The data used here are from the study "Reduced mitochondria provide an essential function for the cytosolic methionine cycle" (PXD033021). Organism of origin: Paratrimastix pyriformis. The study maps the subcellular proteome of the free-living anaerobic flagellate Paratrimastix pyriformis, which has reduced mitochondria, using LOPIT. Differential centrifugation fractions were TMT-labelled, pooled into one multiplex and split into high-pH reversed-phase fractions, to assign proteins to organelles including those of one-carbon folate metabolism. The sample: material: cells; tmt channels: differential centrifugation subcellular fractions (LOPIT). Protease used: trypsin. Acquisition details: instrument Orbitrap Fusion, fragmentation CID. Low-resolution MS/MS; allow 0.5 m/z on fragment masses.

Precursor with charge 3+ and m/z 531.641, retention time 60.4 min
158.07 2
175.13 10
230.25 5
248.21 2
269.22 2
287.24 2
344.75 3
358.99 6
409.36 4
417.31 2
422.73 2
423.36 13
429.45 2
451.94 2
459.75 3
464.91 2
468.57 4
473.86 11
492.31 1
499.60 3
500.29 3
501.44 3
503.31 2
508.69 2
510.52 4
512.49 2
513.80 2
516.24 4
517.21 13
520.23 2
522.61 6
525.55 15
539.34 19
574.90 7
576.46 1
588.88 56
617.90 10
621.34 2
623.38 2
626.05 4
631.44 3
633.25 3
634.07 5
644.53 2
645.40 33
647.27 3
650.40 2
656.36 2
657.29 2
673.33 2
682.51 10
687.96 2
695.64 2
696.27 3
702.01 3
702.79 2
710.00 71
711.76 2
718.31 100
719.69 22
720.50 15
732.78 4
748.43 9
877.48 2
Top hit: [+229.1629]-EK[+229.1629]ETMVIER (very high, 99%)
Modified residues: a TMT 6/10/11-plex tag on the N-terminus and a TMT 6/10/11-plex tag on K2
Calculated monoisotopic mass: 1591.9009 Da
Matched intensity: 47%
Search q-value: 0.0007
Precursor neutral mass: 1591.901 Da
Peak annotations:
mz,ion
175.13,y1
516.24,y4
647.27,y5
748.43,y6
877.48,y7
617.90,y8^2
423.36,b3^2
473.86,b4^2
539.34,b5^2
588.88,b6^2
645.40,b7^2
710.00,b8^2
525.55,parent-H2O^3